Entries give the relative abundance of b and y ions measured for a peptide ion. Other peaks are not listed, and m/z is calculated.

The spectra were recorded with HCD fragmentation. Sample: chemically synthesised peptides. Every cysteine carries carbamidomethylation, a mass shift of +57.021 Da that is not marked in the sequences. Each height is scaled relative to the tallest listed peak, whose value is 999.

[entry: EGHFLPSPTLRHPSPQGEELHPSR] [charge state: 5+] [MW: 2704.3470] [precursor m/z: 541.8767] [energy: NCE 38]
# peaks
175.119 Th, 201 [y1]
180.106 Th, 25 [y3(2+)]
187.071 Th, 48 [b2]
248.635 Th, 82 [y4(2+)]
262.151 Th, 52 [y2]
305.177 Th, 63 [y5(2+)]
324.130 Th, 378 [b3]
359.204 Th, 999 [y3]
369.698 Th, 24 [y6(2+)]
383.860 Th, 191 [y10(3+)]
445.221 Th, 17 [y12(3+)]
462.730 Th, 127 [y8(2+)]
471.199 Th, 284 [b4]
496.263 Th, 321 [y4]
526.760 Th, 48 [y9(2+)]
575.286 Th, 352 [y10(2+)]
584.283 Th, 418 [b5]
609.347 Th, 169 [y5]
614.319 Th, 32 [y16(3+)]
618.330 Th, 41 [b11(2+)]
646.670 Th, 75 [y17(3+)]
686.860 Th, 55 [b12(2+)]
738.389 Th, 104 [y6]
768.367 Th, 30 [b7]
867.432 Th, 32 [y7]
924.453 Th, 282 [y8]
1052.512 Th, 70 [y9]
1149.565 Th, 70 [y10]

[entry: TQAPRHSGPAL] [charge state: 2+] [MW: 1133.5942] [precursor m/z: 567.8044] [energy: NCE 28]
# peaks
132.102 Th, 11 [y1]
203.139 Th, 13 [y2]
230.114 Th, 999 [b2]
300.192 Th, 178 [y3]
301.151 Th, 385 [b3]
357.213 Th, 104 [y4]
389.701 Th, 17 [b7(2+)]
417.733 Th, 134 [y8(2+)]
418.212 Th, 127 [b8(2+)]
444.245 Th, 68 [y5]
453.251 Th, 385 [y9(2+)]
466.738 Th, 226 [b9(2+)]
502.257 Th, 647 [b10(2+)]
517.281 Th, 80 [y10(2+)]
554.305 Th, 85 [b5]
581.304 Th, 66 [y6]
691.363 Th, 123 [b6]
737.405 Th, 33 [y7]
778.395 Th, 153 [b7]
834.458 Th, 802 [y8]
905.495 Th, 750 [y9]
1003.507 Th, 11 [b10]
1033.554 Th, 10 [y10]

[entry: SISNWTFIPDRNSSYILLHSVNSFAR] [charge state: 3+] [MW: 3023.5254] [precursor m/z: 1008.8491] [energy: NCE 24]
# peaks
175.119 Th, 155 [y1]
201.123 Th, 171 [b2]
246.156 Th, 29 [y2]
288.155 Th, 33 [b3]
402.198 Th, 68 [b4]
459.233 Th, 490 [y8(2+)]
480.257 Th, 34 [y4]
515.775 Th, 160 [y9(2+)]
572.317 Th, 133 [y10(2+)]
588.278 Th, 121 [b5]
594.299 Th, 115 [y5]
628.859 Th, 89 [y11(2+)]
689.325 Th, 41 [b6]
693.368 Th, 191 [y6]
710.391 Th, 45 [y12(2+)]
780.400 Th, 675 [y7]
803.386 Th, 40 [b14(2+)]
836.394 Th, 52 [b7]
884.918 Th, 120 [b15(2+)]
917.459 Th, 999 [y8]
932.495 Th, 290 [y16(2+)]
941.460 Th, 223 [b16(2+)]
949.478 Th, 90 [b8]
998.002 Th, 153 [b17(2+)]
1030.543 Th, 423 [y9]
1038.535 Th, 568 [y18(2+)]
1046.531 Th, 93 [b9]
1054.544 Th, 136 [b18(2+)]
1095.077 Th, 153 [y19(2+)]
1123.074 Th, 202 [b19(2+)]
1143.627 Th, 202 [y10]
1166.590 Th, 97 [b20(2+)]
1168.611 Th, 202 [y20(2+)]
1216.124 Th, 39 [b21(2+)]
1219.135 Th, 332 [y21(2+)]
1256.711 Th, 34 [y11]
1312.174 Th, 81 [y22(2+)]
1316.661 Th, 32 [b23(2+)]
1317.659 Th, 55 [b11]
1369.196 Th, 59 [y23(2+)]
1390.196 Th, 20 [b24(2+)]
1412.712 Th, 152 [y24(2+)]
1768.829 Th, 29 [b15]
1881.913 Th, 26 [b16]
1994.997 Th, 30 [b17]

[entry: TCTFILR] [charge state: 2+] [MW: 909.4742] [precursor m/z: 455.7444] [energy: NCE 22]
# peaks
175.119 Th, 55 [y1]
262.086 Th, 494 [b2]
274.681 Th, 14 [y4(2+)]
288.203 Th, 76 [y2]
325.205 Th, 6 [y5(2+)]
363.133 Th, 59 [b3]
401.287 Th, 108 [y3]
405.221 Th, 182 [y6(2+)]
510.202 Th, 15 [b4]
548.355 Th, 252 [y4]
623.286 Th, 10 [b5]
649.403 Th, 999 [y5]
736.370 Th, 3 [b6]
809.434 Th, 57 [y6]